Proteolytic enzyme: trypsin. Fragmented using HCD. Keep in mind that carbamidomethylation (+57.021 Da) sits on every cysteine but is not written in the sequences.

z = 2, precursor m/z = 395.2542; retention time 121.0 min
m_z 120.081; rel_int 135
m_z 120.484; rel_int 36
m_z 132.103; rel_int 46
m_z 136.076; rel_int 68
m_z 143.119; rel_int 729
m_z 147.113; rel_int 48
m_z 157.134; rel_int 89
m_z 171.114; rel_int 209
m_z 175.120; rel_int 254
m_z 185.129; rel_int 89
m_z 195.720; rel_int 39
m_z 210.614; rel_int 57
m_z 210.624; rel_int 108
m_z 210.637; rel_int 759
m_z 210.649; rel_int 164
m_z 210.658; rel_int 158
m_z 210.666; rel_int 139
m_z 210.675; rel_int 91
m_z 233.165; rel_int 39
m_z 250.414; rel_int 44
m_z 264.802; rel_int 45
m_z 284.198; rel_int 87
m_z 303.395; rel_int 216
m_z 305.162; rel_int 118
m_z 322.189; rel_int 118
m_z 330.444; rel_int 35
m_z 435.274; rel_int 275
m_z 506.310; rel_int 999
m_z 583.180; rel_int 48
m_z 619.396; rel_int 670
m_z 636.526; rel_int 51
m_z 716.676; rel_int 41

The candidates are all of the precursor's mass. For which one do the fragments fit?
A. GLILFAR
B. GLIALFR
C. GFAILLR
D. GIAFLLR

B (GLIALFR).

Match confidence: 0.99
Labelled peaks:
120.081: imm F
143.119: a2
157.134: internal IA-CO
171.114: b2
175.120: y1
185.129: internal IA
284.198: b3
305.162: y2-NH3
322.189: y2
435.274: y3
506.310: y4
619.396: y5